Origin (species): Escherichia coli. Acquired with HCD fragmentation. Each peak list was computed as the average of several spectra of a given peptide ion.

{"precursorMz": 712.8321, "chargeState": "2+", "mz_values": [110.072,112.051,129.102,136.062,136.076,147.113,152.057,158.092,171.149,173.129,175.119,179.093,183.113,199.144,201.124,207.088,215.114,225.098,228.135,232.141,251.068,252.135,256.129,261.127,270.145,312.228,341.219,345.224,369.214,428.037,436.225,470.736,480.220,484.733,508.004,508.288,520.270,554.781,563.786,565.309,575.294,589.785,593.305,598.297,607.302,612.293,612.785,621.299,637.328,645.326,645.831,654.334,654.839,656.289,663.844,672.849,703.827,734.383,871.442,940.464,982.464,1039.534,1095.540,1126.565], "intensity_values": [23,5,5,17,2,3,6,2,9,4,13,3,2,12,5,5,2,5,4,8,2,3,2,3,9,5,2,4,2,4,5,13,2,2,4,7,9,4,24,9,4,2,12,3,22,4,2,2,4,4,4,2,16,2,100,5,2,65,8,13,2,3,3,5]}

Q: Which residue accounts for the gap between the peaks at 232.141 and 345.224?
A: Peak-to-peak difference 113.083; matches leucine or isoleucine (L/I), residue mass 113.084.

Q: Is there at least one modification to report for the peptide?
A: Yes: phosphorylation on S5.

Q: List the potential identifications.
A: LSSVS[Phospho]HPEYIGR - 0.99

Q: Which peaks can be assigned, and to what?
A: 110.07 -> imm H, 136.08 -> imm Y, 158.09 -> y1-NH3, 173.13 -> a2, 175.12 -> y1, 183.11 -> b2-H2O, 201.12 -> b2, 215.11 -> y2-NH3, 232.14 -> y2, 270.15 -> b3-H2O, 345.22 -> y3, 369.21 -> b4-H2O, 436.23 -> y7++, 470.74 -> y8-H3PO4++, 508.29 -> y4, 520.27 -> y9-H3PO4++, 563.79 -> y10-H3PO4++, 593.31 -> b6-H3PO4, 607.30 -> y11-H3PO4++, 637.33 -> y5, 656.29 -> y11++, 663.84 -> precursor-H3PO4++, 703.83 -> precursor-H2O++, 734.38 -> y6, 871.44 -> y7, 940.46 -> y8-H3PO4, 982.46 -> b9-H3PO4, 1039.53 -> y9-H3PO4, 1095.54 -> b10-H3PO4, 1126.57 -> y10-H3PO4

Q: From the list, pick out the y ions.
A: y1, y2, y3, y4, y5, y6, y7 and y11.

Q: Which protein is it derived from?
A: Uncharacterized protein YbiB (ybiB, P30177), residues 199 to 210.

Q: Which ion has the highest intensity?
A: mz=663.844; ion=precursor-H3PO4++; description=the whole peptide after loss of phosphoric acid